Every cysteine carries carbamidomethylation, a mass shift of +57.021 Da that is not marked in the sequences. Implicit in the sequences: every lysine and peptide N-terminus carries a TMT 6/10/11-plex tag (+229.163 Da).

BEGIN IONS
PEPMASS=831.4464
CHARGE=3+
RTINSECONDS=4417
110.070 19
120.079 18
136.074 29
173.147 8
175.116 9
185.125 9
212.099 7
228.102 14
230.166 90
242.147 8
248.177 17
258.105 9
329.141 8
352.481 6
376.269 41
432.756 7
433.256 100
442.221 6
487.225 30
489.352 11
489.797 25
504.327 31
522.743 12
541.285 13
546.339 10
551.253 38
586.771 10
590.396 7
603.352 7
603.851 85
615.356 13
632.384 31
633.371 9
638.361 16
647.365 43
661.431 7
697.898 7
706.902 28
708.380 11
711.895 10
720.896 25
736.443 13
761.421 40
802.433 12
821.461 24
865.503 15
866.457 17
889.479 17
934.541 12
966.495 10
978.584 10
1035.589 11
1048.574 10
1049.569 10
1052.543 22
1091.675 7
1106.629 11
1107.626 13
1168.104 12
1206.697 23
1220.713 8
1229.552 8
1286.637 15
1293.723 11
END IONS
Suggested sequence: YKDIIDSFYQEQKQ
P(correct): 99%
Mods: only the fixed ones
Theoretical neutral mass: 2491.3567 Da
Share of listed intensity explained: 59%
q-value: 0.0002
Protein match: Long-chain-fatty-acid--CoA ligase ACSBG1 (Acsbg1, Q99PU5)
Residues: 708-721
Neutral mass: 2491.317 Da
Interpreted peaks:
m/z 120.079: Imm-F
m/z 136.074: Imm-Y
m/z 230.166: cleaved tag
m/z 258.105: int. QE
m/z 433.256: b3++
m/z 489.797: b4++
m/z 504.327: y2
m/z 546.339: b5++
m/z 603.851: b6++
m/z 615.356: y3-NH3
m/z 632.384: y3
m/z 638.361: b7-H2O++
m/z 647.365: b7++
m/z 711.895: b8-H2O++
m/z 720.896: b8++
m/z 761.421: y4
m/z 802.433: b9++
m/z 865.503: b3
m/z 866.457: b10++
m/z 889.479: y5
m/z 978.584: b4
m/z 1052.543: y6
m/z 1091.675: b5
m/z 1206.697: b6
m/z 1286.637: y8
m/z 1293.723: b7

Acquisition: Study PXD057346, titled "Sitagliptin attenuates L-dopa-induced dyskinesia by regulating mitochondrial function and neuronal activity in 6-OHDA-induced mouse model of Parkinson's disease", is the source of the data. Taxonomy: Mus musculus. Recorded for this sample: run type: fraction series; material: striatum; mixed conditions: vehicle + L-dopa and sitagliptin + L-dopa; fraction: fraction 07. Proteins were cut into peptides with trypsin. Recorded with HCD fragmentation (instrument: Orbitrap Exploris 240).